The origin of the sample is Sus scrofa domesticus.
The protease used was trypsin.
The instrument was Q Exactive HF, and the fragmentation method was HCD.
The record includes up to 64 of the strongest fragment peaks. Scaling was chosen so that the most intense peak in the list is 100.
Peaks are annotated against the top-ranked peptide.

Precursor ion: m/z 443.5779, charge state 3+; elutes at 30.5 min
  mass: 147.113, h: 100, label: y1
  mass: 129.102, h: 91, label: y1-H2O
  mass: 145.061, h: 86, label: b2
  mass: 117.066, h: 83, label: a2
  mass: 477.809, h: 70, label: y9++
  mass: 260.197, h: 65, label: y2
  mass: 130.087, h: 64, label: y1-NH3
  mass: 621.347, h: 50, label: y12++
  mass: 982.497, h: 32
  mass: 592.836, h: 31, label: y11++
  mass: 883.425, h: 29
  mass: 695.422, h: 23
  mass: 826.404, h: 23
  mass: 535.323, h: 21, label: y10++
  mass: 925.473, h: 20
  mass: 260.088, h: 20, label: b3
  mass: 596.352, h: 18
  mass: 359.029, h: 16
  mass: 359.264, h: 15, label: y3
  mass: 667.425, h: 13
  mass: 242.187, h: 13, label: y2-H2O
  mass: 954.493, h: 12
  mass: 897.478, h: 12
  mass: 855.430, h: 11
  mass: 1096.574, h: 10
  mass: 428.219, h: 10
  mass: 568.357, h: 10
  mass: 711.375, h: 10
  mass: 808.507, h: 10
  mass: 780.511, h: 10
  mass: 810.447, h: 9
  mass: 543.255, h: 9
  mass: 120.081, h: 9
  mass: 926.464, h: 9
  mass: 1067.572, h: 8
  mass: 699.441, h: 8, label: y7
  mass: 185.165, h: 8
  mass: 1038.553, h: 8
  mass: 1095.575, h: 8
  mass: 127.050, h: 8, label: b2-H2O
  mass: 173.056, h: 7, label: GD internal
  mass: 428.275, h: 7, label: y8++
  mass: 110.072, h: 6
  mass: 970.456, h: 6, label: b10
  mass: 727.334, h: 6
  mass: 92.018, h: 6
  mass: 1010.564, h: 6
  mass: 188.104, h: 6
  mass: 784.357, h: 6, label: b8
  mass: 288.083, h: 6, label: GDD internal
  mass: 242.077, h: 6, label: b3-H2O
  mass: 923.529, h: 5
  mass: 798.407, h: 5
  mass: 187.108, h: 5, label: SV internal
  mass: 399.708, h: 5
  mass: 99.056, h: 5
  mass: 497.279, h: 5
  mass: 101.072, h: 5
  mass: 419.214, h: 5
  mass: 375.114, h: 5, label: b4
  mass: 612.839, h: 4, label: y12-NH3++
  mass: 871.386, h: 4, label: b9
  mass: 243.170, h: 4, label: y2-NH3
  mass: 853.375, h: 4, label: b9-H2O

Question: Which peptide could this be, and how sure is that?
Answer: SGDDVRGPSVVLK, confident, 99%

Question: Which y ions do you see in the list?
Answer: y1, y2, y3, y7, y8, y9, y10, y11 and y12.